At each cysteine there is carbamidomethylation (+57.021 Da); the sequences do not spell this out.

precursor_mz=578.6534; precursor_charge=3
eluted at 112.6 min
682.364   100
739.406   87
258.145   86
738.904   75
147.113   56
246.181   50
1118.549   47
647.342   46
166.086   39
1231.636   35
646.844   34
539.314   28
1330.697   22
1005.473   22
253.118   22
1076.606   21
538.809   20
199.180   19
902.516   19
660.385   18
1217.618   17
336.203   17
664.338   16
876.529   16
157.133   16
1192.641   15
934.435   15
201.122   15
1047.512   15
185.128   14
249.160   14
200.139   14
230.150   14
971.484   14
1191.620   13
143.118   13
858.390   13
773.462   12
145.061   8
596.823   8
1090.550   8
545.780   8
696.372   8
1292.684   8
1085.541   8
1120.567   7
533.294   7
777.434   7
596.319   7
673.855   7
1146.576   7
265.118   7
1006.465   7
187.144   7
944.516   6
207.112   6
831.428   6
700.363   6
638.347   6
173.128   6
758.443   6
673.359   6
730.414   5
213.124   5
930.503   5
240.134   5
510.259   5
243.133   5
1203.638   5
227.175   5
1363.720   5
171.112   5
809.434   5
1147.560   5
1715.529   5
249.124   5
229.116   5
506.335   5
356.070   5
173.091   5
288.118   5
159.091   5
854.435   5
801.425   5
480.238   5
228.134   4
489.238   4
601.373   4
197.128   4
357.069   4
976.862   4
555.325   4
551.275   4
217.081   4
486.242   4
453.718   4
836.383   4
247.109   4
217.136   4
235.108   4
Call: SGILATDAEVRDFIVK, probability 99%
Modified residues: none
Explained intensity: 46%
Backbone bonds with an ion: 10 of 15
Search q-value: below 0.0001
Taxon: Bdellovibrio bacteriovorus
Order not shown by the fragments: S1-G2, A8-E9, V10-D12, F13-I14
Ions assigned: b2 (145.061), y1 (147.113), a3 (230.150), b3-H2O (240.134), y2 (246.181), b3 (258.145), int. ATD (288.118), y4 (506.335), y9++ (538.809), y10++ (596.319), y10++ iso1 (596.823), y11++ (646.844), y11++ iso1 (647.342), y12-H2O++ (673.359), y12-NH3++ (673.855), y12++ (682.364), y13++ (738.904), y13++ iso1 (739.406), y7 (876.529), y9 (1076.606), y11 (1292.684), y12 (1363.720)

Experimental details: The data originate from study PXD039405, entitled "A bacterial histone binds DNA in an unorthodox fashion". Sample details: organism: Bdellovibrio bacteriovorus; material: cells; extract: whole cell extract; method: Q Exactive, HCD, 120 min gradient. Peptides were generated by digestion with trypsin. Precursors were fragmented using HCD.